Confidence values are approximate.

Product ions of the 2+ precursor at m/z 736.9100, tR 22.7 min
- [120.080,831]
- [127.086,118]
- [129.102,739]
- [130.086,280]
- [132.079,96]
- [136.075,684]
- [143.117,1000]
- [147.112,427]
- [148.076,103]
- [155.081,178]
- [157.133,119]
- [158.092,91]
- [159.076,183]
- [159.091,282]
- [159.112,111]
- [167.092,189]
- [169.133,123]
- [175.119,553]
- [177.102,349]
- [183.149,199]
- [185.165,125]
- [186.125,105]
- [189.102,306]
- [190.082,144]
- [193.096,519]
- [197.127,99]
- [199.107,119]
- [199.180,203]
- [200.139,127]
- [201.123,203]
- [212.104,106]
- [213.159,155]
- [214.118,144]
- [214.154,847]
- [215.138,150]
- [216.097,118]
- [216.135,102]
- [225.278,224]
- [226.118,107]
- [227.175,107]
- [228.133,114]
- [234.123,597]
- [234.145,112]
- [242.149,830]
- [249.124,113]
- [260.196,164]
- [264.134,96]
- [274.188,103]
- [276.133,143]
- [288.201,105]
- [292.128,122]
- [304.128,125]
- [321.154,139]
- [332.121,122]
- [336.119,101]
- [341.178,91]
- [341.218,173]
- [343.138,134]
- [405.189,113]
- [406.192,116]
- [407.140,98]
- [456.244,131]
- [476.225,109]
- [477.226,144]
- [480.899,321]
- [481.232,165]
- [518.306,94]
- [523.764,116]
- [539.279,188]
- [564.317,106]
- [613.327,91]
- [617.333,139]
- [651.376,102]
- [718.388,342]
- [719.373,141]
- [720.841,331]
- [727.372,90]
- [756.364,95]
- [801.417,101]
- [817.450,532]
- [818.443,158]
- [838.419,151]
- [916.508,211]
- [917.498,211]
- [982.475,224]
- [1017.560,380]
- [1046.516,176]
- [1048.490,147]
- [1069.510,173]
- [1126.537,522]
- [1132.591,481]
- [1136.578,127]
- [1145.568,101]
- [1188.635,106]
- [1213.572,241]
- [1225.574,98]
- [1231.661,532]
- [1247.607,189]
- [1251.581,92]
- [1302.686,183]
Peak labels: 175.119 is y1 +R; 617.333 is y5; 718.388 is y6 +T; 817.450 is y7 +V; 916.508 is y8 +V; 1017.560 is y9 +T; 1132.591 is y10 +D; 1231.661 is y11 +V; 1302.686 is y12 +A; 242.149 is b2 +[Carbamidomethyl]-LA; 341.218 is b3 +V; 456.244 is b4 +D; 158.092 is y1-NH3; 539.279 is b5-H2O; 143.117 is a1; 214.154 is a2
Possible identities:
- [Carbamidomethyl]-LAVDTVVTNLQSR (0.85)
Formula: C62H109N19O22; Theoretical neutral mass: 1471.7995 Da; Share of listed intensity explained: 30%; Backbone bonds with an ion: 9 of 12; Precursor neutral mass: 1471.805 Da

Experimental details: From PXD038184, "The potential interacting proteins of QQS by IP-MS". The sample was obtained from Arabidopsis thaliana. Sample details: material: anthers; time: flower stage 12-15; extract: immunoprecipitate. The digesting enzyme was trypsin. Instrument = LTQ; fragmentation = HCD.